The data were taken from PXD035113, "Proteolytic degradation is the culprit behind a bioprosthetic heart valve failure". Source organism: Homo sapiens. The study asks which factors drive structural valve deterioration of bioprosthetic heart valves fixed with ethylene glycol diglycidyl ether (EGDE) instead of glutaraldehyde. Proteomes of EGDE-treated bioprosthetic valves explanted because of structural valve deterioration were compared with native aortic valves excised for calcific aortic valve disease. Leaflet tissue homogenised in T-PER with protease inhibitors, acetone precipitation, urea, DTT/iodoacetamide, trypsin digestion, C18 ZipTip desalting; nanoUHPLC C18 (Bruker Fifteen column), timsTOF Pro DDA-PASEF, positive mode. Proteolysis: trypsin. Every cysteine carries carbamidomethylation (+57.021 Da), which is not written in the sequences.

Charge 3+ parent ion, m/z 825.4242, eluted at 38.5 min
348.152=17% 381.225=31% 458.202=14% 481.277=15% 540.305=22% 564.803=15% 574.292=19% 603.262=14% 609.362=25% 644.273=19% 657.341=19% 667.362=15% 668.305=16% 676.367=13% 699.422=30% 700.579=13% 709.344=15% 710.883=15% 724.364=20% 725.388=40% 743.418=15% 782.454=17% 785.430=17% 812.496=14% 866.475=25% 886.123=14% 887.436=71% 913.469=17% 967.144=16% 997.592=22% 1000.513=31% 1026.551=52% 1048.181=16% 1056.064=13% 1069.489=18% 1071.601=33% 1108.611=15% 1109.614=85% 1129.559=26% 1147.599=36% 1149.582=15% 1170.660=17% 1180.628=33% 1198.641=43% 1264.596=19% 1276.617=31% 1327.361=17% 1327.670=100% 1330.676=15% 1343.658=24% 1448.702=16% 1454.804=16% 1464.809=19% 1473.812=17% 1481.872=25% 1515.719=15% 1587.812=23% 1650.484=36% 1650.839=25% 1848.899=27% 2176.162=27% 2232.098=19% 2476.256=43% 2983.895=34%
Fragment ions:
  381.225 y3 +HPK
  724.364 y6 +DEV
  887.436 y7 +Y
  1000.513 y8 +L
  1147.599 y9 +F
  574.292 y9^2+
  1276.617 y10 +E
  1448.702 y12 +TA
  913.469 b9
  1026.551 b10 +L
  1198.641 b12 +TA
  1327.670 b13 +E
  1587.812 b15 +FL
  1129.559 y9-H2O
  1180.628 b12-H2O
  1848.899 b17-NH3
Leading candidate: KIEIGDGAELTAEFLYDEVHPK
Confidence in the match: good, 90%
Molecular formula: C112H172N26O37; Precursor error: +5.3 ppm; Explained intensity: 36%; Bond coverage: 8 of 21; Source protein: Twinfilin-2 (TWF2, Q6IBS0); Neutral mass: 2473.251 Da